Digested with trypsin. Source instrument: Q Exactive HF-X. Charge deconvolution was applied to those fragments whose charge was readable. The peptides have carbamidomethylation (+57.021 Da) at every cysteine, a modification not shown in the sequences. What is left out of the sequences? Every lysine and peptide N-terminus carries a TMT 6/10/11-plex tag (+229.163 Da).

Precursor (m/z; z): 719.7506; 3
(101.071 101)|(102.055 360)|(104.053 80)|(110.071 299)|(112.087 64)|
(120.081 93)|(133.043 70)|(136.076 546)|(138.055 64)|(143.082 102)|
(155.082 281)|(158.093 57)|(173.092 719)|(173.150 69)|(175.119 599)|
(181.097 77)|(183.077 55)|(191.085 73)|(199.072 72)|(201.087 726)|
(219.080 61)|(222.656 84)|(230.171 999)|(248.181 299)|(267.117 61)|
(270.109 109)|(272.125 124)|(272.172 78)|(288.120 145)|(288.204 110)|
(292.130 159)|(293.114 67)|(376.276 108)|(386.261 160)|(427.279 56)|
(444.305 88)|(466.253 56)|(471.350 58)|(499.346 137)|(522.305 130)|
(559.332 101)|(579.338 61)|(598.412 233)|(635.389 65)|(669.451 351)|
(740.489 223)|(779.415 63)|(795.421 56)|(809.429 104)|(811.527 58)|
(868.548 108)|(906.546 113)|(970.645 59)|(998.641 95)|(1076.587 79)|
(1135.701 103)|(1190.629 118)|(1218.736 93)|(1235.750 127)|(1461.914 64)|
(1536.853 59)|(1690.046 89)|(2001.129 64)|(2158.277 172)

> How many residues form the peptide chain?
The peptide is 21 residues long.

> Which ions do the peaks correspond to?
175.119 -> y1 +R | 272.172 -> y2 +P | 466.253 -> y4 +GH | 579.338 -> y5 +L | 809.429 -> y7 +TE | 1076.587 -> y10 +PGL | 1190.629 -> y12 +GG | 499.346 -> b3 +VVA | 598.412 -> b4 +V | 669.451 -> b5 +A | 740.489 -> b6 +A | 811.527 -> b7 +A | 868.548 -> b8 +G | 158.093 -> y1-NH3 | 471.350 -> a3 | 102.055 -> imm(E) | 110.071 -> imm(H) | 112.087 -> imm(R-NH3) | 230.171 -> tag ion

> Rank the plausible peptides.
VVAVAAAGVGGPGLTELGHPR
Certainty: 99%

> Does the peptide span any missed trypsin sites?
No site was missed.

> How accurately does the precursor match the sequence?
Using the theoretical m/z of 719.7496, one obtains an error of +1.4 ppm.

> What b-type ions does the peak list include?
b3, b4, b5, b6, b7 and b8.